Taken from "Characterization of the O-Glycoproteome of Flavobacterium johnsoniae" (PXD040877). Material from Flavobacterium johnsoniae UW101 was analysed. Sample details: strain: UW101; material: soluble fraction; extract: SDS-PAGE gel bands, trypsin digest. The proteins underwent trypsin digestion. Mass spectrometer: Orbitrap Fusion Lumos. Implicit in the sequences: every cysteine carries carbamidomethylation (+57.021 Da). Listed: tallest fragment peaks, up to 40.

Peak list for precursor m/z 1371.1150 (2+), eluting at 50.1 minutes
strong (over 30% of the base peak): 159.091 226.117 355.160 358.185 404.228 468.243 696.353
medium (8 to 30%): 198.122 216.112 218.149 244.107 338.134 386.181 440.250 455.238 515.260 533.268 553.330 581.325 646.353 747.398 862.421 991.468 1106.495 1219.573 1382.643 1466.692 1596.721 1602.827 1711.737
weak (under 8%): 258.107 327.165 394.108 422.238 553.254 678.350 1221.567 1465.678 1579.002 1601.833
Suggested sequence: AAGWPQELLDM[Oxidation]MYLDEDTLEWAK
Confidence: moderate, 65%
Runners-up: AAGWPQELLDMM[Oxidation]YLDEDTLEWAK - very low, 30%
Too few site-determining ions to place the modification firmly.
From protein: PhnA protein-like protein (Fjoh_2615, A5FGN0)
Location: 89-111
Species: Flavobacterium johnsoniae
Observed mass: 2740.215 Da
Annotation under the best match: 159.091 = W immonium; 218.149 = y2; 355.160 = internal PQE; 358.185 = a4; 386.181 = b4; 394.108 = internal DM[Oxidation]M; 404.228 = y3; 468.243 = internal PQEL; 515.260 = y4-H2O; 533.268 = y4; 581.325 = internal PQELL; 646.353 = y5; 696.353 = internal PQELLD; 747.398 = y6; 862.421 = y7; 991.468 = y8; 1106.495 = y9; 1219.573 = y10; 1382.643 = y11; 1596.721 = y13-CH4SO; 1711.737 = y14-CH4SO